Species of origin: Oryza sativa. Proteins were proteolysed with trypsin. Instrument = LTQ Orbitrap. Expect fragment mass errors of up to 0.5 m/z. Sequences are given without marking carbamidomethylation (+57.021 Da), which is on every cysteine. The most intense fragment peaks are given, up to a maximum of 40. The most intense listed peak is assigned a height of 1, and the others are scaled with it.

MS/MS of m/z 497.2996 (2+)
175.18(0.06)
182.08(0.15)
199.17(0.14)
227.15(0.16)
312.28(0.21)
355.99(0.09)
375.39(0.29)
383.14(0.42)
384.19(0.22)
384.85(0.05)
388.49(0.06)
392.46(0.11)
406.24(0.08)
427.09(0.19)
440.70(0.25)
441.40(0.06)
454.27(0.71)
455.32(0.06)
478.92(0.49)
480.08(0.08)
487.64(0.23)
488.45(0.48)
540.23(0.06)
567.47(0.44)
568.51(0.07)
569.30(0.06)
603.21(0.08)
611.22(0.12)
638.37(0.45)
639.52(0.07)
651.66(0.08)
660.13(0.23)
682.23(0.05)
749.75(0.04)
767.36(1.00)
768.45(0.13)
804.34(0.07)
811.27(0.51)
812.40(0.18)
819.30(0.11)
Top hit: ILEALAAHR (confident)
Chemical formula: C44H76N14O12 | Error: +8.0 ppm | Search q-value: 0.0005 | Measured neutral mass: 992.585 Da | Order not fixed by the main ion series: none
Ions assigned:
175.18(0.06) (y(1))
182.08(0.15) (?)
199.17(0.14) (a(2))
227.15(0.16) (b(2))
312.28(0.21) (y(2))
355.99(0.09) (b(3))
375.39(0.29) (y(7)-H2O++)
383.14(0.42) (y(3))
384.19(0.22) (?)
384.85(0.05) (?)
388.49(0.06) (?)
392.46(0.11) (?)
406.24(0.08) (?)
427.09(0.19) (b(4))
440.70(0.25) (y(8)++)
441.40(0.06) (?)
454.27(0.71) (y(4))
455.32(0.06) (y(4) M+1)
478.92(0.49) (?)
480.08(0.08) (?)
487.64(0.23) (?)
488.45(0.48) (prec-H2O++)
540.23(0.06) (b(5))
567.47(0.44) (y(5))
568.51(0.07) (y(5) M+1)
569.30(0.06) (?)
603.21(0.08) (?)
611.22(0.12) (b(6))
638.37(0.45) (y(6))
639.52(0.07) (y(6) M+1)
651.66(0.08) (?)
660.13(0.23) (?)
682.23(0.05) (b(7))
749.75(0.04) (?)
767.36(1.00) (y(7))
768.45(0.13) (y(7) M+1)
804.34(0.07) (?)
811.27(0.51) (?)
812.40(0.18) (?)
819.30(0.11) (b(8))